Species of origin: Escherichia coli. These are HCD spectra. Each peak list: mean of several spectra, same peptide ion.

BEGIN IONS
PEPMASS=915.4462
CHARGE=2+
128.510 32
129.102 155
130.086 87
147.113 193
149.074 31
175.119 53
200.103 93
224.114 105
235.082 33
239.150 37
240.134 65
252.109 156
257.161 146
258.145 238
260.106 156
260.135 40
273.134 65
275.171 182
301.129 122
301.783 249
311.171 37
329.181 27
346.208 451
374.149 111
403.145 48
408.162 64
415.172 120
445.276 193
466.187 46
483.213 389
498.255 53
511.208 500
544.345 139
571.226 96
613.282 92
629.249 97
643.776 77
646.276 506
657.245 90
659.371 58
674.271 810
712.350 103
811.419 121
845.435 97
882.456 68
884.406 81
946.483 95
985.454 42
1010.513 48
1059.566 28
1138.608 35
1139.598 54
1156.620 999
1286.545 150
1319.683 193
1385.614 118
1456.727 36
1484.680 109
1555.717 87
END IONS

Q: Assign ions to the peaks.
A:
y1 +K 147.113
y2 +Q 275.171
y3 +A 346.208
y4 +V 445.276
y5 +V 544.345
y6 +D 659.371
y8 +GE 845.435
y9 +T 946.483
y10 +L 1059.566
y11 +P 1156.620
y12 +Y 1319.683
b2 +MQ 260.106
b3 +N 374.149
b4 +H 511.208
b5 +Y 674.271
b7 +PL 884.406
b8 +T 985.454
b11 +GED 1286.545
b11^2 643.776
b12 +V 1385.614
b13 +V 1484.680
b14 +A 1555.717
y1-H2O 129.102
y1-NH3 130.086
y2-H2O 257.161
y2-NH3 258.145
y3-NH3 329.181
y11-H2O 1138.608
y11-NH3 1139.598
b5-NH3 657.245
a4 483.213
a5 646.276
int AQ 200.103
int NH-CO 224.114
int NH 252.109
int HY-CO 273.134
int HY 301.129
int TGED 403.145
int NHY 415.172
int PLTGE 498.255
int PLTGED 613.282

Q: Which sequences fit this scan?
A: MQNHYPLTGEDVVAQK - 0.99

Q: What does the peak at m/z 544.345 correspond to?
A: The identity of the m/z 544.345 peak is y5: the last 5 residues (VVAQK), charge 1+.

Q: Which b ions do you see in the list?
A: b2, b3, b4, b5, b7, b8, b11, b12, b13 and b14.

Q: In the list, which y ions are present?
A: y1, y2, y3, y4, y5, y6, y8, y9, y10, y11 and y12.

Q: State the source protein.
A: Enterobactin synthase component F (entF, P11454), residues 627 to 642.